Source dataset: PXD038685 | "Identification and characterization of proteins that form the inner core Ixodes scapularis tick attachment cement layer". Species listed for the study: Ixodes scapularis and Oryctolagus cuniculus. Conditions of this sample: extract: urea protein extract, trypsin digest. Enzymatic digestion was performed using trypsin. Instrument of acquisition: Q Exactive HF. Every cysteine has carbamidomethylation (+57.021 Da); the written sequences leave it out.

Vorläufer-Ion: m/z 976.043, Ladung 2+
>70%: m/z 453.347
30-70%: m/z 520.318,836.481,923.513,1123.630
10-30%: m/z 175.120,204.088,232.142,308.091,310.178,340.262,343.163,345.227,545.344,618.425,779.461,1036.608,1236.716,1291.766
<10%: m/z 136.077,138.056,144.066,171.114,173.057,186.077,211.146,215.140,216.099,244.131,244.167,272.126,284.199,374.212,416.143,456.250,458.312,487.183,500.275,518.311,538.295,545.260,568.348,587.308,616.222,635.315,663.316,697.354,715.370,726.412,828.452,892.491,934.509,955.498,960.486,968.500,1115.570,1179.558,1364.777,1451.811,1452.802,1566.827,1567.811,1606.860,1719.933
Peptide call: VAITDSQISLSGPHSIIGR (99%)
Elemental formula: C84H143N25O28; Calculated monoisotopic mass: 1950.0534 Da
Fragment annotation: 175.120 [y(1)]; 232.142 [y(2)]; 345.227 [y(3)]; 458.312 [y(4)]; 545.344 [y(5)]; 779.461 [y(7)]; 836.481 [y(8)]; 923.513 [y(9)]; 1123.630 [y(11)]; 1236.716 [y(12)]; 1364.777 [y(13)]; 1451.811 [y(14)]; 726.412 [y(14)^2]; 1566.827 [y(15)]; 171.114 [b(2)]; 284.199 [b(3)]; 500.275 [b(5)]; 587.308 [b(6)]; 715.370 [b(7)]; 828.452 [b(8)]; 1606.860 [b(16)]; 1719.933 [b(17)]; 697.354 [b(7)-18]; 215.140 [internal-IT]; 216.099 [internal-SQ]